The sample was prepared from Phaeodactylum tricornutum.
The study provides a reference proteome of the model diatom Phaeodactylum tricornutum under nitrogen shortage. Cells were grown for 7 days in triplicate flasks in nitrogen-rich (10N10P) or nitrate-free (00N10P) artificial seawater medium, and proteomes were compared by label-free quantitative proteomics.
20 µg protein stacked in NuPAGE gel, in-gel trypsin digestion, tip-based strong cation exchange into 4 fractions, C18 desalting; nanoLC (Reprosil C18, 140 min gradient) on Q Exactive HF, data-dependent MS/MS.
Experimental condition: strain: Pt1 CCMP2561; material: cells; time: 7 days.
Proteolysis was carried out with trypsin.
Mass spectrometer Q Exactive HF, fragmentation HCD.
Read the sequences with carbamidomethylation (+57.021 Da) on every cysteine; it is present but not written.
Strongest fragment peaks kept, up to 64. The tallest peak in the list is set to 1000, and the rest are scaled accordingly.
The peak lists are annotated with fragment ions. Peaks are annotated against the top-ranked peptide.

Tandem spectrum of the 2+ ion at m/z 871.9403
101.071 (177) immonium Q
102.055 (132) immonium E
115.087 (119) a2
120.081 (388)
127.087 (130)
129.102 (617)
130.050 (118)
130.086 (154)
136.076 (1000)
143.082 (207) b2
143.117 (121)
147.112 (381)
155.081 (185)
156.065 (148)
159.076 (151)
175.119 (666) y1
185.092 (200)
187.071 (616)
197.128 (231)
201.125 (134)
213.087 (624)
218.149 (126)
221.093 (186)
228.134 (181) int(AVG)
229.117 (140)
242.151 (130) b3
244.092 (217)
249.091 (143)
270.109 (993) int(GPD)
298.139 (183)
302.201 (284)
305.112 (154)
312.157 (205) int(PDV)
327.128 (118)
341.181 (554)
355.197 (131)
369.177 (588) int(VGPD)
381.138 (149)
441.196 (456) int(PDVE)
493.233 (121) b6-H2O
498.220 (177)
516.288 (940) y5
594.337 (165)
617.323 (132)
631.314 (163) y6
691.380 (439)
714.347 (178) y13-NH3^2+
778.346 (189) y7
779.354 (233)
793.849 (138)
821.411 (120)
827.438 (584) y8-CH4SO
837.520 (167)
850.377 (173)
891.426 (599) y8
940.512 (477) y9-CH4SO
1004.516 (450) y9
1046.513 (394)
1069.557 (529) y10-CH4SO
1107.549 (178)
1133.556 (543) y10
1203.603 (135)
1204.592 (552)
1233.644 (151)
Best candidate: AAVGPDVEIIM(ox)DGGVQR (0.99)
Molecular formula: C73H123N21O26S
Calculated mass: 1741.8669 Da
Mass error: -0.5 ppm
Share of listed intensity explained: 45%
Source protein: FMN hydroxy acid dehydrogenase domain-containing protein (PTTT1_LOCUS47036, A0A8J9SF58)
Neutral mass: 1741.866 Da